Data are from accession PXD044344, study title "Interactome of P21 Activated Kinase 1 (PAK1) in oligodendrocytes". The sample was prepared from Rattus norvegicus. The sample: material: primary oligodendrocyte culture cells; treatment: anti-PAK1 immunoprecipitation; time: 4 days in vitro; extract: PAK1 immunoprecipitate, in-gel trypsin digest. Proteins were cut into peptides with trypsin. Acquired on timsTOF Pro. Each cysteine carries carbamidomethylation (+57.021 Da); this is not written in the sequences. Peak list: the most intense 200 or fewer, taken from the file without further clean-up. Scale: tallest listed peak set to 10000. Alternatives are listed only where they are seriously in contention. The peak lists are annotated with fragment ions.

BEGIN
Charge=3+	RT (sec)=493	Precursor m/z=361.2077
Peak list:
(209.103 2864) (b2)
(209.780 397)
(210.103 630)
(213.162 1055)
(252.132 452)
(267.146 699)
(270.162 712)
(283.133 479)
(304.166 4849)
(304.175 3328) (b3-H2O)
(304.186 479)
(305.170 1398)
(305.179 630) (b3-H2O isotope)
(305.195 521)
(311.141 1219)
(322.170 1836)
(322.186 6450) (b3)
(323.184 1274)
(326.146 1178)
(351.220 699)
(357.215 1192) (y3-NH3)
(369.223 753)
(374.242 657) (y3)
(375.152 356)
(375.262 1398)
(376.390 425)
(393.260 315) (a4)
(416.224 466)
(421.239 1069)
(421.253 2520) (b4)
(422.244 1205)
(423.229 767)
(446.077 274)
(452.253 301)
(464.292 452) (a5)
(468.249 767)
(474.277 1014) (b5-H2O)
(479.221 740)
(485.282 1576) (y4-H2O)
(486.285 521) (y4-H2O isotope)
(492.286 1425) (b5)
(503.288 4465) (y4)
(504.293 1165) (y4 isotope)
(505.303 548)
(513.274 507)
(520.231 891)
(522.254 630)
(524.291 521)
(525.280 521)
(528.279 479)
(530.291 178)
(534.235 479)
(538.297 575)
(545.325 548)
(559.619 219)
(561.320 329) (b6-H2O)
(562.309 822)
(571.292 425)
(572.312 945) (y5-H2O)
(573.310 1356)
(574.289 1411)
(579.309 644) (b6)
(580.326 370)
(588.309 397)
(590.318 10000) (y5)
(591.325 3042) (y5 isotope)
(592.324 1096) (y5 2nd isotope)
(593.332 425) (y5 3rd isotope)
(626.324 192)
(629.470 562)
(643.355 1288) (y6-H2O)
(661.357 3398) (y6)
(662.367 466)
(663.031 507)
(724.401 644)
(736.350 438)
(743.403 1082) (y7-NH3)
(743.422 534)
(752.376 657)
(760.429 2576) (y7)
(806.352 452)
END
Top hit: HALVASEAKR (confident)
Mass error: -2.5 ppm
Matched intensity: 56%
Cleavages seen: 6 of 9
Protein match: ARF GTPase-activating protein GIT2 (Git2, Q66H91)
Residues: 435-444
Precursor neutral mass: 1080.601 Da